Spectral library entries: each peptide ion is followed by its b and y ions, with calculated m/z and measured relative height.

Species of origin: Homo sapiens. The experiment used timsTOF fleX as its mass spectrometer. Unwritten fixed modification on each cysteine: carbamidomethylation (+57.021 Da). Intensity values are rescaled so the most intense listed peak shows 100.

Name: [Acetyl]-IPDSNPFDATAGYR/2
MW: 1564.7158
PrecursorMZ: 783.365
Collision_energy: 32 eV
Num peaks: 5
567.29 100 y5
569.26 84 b5
997.47 59 y9
999.44 66 b9
1111.52 66 y10

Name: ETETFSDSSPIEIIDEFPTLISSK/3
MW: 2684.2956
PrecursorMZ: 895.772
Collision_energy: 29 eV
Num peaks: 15
234.14 90 y2
321.18 100 y3
461.19 97 b4
681.88 64 y12^2+
745.45 85 y7
746.40 86 y13^2+
851.47 68 y15^2+
892.51 36 y8
984.38 56 b9
1021.56 40 y9
1113.06 69 y20^2+
1136.58 39 y10
1194.52 41 b11
1323.56 34 b12
1436.64 10 b13

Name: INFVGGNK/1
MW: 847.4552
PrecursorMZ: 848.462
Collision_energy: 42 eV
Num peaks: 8
318.18 56 y3
375.20 78 y4
375.20 33 b3
474.27 66 y5
474.27 66 b4
621.34 82 y6
702.36 80 b7
735.38 100 y7

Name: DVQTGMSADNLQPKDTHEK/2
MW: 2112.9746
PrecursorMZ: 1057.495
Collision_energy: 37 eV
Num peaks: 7
444.21 40 b4
757.38 83 y6
854.44 100 y7
982.50 43 y8
1132.49 11 b11
1260.55 63 b12
1600.73 11 b15

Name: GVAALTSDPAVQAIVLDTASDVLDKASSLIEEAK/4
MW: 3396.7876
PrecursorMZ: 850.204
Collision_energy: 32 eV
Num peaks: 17
299.17 42 b4
412.26 26 b5
513.30 24 b6
589.32 37 y5
652.36 36 y12^2+
702.40 17 y6
715.36 60 b8
802.92 38 y15^2+
838.44 52 y16^2+
883.45 39 b10
888.96 38 y17^2+
946.48 35 y18^2+
947.50 100 y9
982.52 26 b11
1003.02 54 y19^2+
1052.55 54 y20^2+
1208.64 43 y23^2+

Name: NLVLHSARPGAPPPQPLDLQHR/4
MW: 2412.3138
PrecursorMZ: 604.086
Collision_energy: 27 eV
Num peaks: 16
312.18 25 y2
327.20 27 b3
439.75 56 y7^2+
440.24 26 y3
558.82 100 b11^2+
577.35 17 b5
607.34 78 b12^2+
649.35 30 y11^2+
655.87 23 b13^2+
668.35 45 y5
768.43 23 b15^2+
781.43 29 y6
878.48 56 y7
891.52 32 b8
1006.54 4 y8
1103.60 23 y9

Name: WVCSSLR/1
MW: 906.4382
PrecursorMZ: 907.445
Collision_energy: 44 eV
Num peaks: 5
375.24 94 y3
446.19 76 b3
462.27 84 y4
620.25 76 b5
733.33 100 b6

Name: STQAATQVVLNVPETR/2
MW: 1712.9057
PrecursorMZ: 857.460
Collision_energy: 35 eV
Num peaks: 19
317.15 49 b3
388.18 48 b4
459.22 13 b5
502.26 100 y4
560.27 15 b6
601.33 29 y5
688.33 40 b7
715.37 51 y6
787.39 64 b8
828.46 32 y7
886.46 38 b9
927.53 67 y8
999.55 21 b10
1026.59 28 y9
1113.59 23 b11
1154.65 29 y10
1212.66 12 b12
1255.70 11 y11
1326.74 25 y12

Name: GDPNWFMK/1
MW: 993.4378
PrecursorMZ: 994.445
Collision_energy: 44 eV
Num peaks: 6
425.22 51 y3
570.23 26 b5
611.30 57 y4
717.30 58 b6
822.40 100 y6
848.34 73 b7

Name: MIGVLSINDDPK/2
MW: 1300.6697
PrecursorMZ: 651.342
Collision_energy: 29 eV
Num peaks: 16
244.17 38 y2
245.13 52 b2
302.15 32 b3
401.22 57 b4
474.22 34 y4
514.31 43 b5
588.26 26 y5
601.34 18 b6
701.35 24 y6
788.38 67 y7
828.46 22 b8
901.46 100 y8
1000.53 23 y9
1057.55 71 y10
1058.52 19 b10
1170.64 17 y11